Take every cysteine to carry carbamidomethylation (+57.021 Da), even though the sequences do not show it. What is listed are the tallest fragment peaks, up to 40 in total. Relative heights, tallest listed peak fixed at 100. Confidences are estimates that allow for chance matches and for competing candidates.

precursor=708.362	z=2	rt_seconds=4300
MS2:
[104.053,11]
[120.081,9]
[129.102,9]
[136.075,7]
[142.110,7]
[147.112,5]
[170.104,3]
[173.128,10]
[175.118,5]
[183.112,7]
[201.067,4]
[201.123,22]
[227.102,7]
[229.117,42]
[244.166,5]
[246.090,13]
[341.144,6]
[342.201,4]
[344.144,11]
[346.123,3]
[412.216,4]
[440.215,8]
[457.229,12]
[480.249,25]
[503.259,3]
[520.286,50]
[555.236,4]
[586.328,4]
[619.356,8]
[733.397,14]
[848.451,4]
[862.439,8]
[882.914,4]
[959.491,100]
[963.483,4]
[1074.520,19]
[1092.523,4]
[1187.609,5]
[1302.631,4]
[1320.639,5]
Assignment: LDIDPENVPFTR
Confidence: 0.99
Next best: n/a
Elemental formula: C63H98N16O21 | Calculated mass: 1414.7092 Da | Bond coverage: 9 of 11 | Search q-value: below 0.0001 | Neutral mass: 1414.709 Da | Stretches of unproven order: P9-T11
Explained peaks: 959.491 y8, 520.286 y4, 229.117 b2, 480.249 y8++, 201.123 a2, 1074.520 y9, 733.397 y6, 457.229 b4, 344.144 int(DID), 120.081 immonium F, 862.439 y7, 440.215 int(PENV), 619.356 y5, 227.102 int(PE), 341.144 int(PEN), 175.118 y1, 1187.609 y10, 342.201 b3, 1302.631 y11, 503.259 y4-NH3

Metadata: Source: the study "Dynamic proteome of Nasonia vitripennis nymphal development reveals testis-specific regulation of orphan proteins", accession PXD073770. The analysed material came from Nasonia vitripennis. Digestion of the proteins employed trypsin. The instrument was Q Exactive HF.